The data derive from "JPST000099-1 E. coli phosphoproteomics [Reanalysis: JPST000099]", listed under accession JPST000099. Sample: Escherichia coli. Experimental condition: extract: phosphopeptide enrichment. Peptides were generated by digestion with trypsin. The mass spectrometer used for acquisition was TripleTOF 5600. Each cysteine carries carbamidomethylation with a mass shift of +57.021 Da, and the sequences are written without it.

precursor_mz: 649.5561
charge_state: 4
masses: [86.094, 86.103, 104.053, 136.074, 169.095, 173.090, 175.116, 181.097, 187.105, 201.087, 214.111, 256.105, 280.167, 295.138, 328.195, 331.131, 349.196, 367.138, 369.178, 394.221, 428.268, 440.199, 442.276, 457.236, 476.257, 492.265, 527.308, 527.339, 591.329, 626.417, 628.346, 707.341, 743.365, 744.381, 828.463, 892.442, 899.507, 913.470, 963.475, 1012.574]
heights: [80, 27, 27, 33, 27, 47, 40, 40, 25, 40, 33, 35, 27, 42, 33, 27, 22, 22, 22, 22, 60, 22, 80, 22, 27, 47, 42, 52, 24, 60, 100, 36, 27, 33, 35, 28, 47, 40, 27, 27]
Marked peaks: 175.12 is y1 +R, 492.27 is y4 +M[Oxidation]VA, 591.33 is y5 +V, 892.44 is y8 +SDV, 963.48 is y9 +A, 201.09 is b2 +AE, 328.20 is y3-NH3, 1012.57 is y10-CH4SO, 173.09 is a2, 86.09 is imm L/I, 104.05 is imm M
Proposed peptide: AEAVCSQDAMDDIILASDVVM[Oxidation]VAR, probability 90%
Formula: C106H179N29O40S3 | Calculated mass: 2594.2026 Da | Matched intensity: 28% | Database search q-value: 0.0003 | Precursor neutral mass: 2594.195 Da | Order not shown by the fragments: A1-E2, A3-L15, S17-V19, M21-A23